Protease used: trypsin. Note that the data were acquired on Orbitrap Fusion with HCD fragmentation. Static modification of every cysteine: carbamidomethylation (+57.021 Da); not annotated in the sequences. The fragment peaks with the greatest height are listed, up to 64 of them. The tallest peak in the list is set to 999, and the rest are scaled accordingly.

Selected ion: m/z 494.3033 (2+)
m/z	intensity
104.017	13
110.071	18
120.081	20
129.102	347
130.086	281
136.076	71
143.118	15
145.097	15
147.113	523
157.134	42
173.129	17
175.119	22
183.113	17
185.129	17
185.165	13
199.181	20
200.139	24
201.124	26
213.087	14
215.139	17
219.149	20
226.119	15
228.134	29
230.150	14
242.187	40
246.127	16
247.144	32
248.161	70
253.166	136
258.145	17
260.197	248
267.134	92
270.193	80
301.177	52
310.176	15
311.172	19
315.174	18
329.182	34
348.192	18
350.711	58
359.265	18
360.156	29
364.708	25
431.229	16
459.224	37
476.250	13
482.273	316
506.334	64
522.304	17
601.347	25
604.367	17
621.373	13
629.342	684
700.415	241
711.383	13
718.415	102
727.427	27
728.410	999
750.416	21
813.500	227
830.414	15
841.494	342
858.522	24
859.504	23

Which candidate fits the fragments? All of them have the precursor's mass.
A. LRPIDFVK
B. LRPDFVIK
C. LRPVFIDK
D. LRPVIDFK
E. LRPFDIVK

Option: B; peptide: LRPDFVIK. The matched b and y ions number 4 for A, 12 for B, 4 for C, 4 for D and 7 for E.

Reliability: 0.99
Fragment matches: immonium F = 120.081; y1-H2O+ = 129.102; y1-NH3+ = 130.086; y1+ = 147.113; int PD = 213.087; int FV-CO = 219.149; y2-H2O+ = 242.187; int FV = 247.144; b2-NH3+ = 253.166; y2+ = 260.197; b2+ = 270.193; b5++ = 315.174; y3+ = 359.265; int PDF = 360.156; b6++ = 364.708; int PDFV = 459.224; b4+ = 482.273; y4+ = 506.334; a5+ = 601.347; b5+ = 629.342; a6+ = 700.415; b6-NH3+ = 711.383; y6+ = 718.415; b6+ = 728.410; a7+ = 813.500; b7+ = 841.494